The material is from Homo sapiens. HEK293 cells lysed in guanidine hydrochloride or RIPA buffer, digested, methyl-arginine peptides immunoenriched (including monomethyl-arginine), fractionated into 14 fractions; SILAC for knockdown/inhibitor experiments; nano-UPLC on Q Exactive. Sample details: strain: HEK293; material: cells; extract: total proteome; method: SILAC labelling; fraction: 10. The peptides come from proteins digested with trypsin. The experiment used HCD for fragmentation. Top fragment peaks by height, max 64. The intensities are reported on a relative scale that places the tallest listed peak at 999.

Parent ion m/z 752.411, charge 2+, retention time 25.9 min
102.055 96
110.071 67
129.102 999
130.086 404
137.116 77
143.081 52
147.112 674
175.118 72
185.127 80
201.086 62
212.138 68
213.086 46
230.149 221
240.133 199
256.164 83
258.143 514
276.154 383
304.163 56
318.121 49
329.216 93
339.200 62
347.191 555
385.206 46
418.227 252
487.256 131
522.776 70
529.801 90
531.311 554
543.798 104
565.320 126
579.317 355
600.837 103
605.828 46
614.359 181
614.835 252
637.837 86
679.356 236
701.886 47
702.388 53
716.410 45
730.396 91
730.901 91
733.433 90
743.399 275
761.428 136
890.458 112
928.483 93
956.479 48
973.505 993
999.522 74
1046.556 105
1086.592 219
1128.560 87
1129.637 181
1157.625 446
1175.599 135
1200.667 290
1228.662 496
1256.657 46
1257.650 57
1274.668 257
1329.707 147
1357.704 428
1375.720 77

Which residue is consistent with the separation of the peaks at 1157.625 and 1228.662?
With a residue mass of 71.037, alanine (A) matches the gap of 71.037.

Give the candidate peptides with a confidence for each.
1. TKVERFPDLAAEK	0.99

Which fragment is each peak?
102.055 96 imm E
110.071 67 ?
129.102 999 y1-H2O+
130.086 404 y1-NH3+
137.116 77 ?
143.081 52 internal AA
147.112 674 y1+
175.118 72 ?
185.127 80 internal LA
201.086 62 internal AE
212.138 68 b2-H2O+
213.086 46 internal PD
230.149 221 b2+
240.133 199 ?
256.164 83 internal LAA
258.143 514 y2-H2O+
276.154 383 y2+
304.163 56 ?
318.121 49 ?
329.216 93 b3+
339.200 62 ?
347.191 555 y3+
385.206 46 internal LAAE
418.227 252 y4+
487.256 131 b8++
522.776 70 ?
529.801 90 ?
531.311 554 y5+
543.798 104 b9++
565.320 126 ?
579.317 355 b10++
600.837 103 ?
605.828 46 b11-H2O++
614.359 181 b5+
614.835 252 b11++
637.837 86 y11++
679.356 236 b12++
701.886 47 y12++
702.388 53 y12++ isotope
716.410 45 ?
730.396 91 ?
730.901 91 ?
733.433 90 a6+
743.399 275 ?
761.428 136 b6+
890.458 112 y8+
928.483 93 ?
956.479 48 b8-NH3+
973.505 993 b8+
999.522 74 ?
1046.556 105 y9+
1086.592 219 b9+
1128.560 87 ?
1129.637 181 a10+
1157.625 446 b10+
1175.599 135 y10+
1200.667 290 a11+
1228.662 496 b11+
1256.657 46 y11-H2O+
1257.650 57 y11-NH3+
1274.668 257 y11+
1329.707 147 a12+
1357.704 428 b12+
1375.720 77 ?

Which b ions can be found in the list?
b2, b3, b5, b6, b8, b9, b10, b11 and b12.

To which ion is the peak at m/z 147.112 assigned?
m/z 147.112 is due to y1+, that is, the last residue (K), charge 1+.

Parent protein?
Coiled-coil domain-containing protein 25 (CCDC25, Q86WR0), residues 136 to 148.

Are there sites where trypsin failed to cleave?
2 missed: after K2 and R5.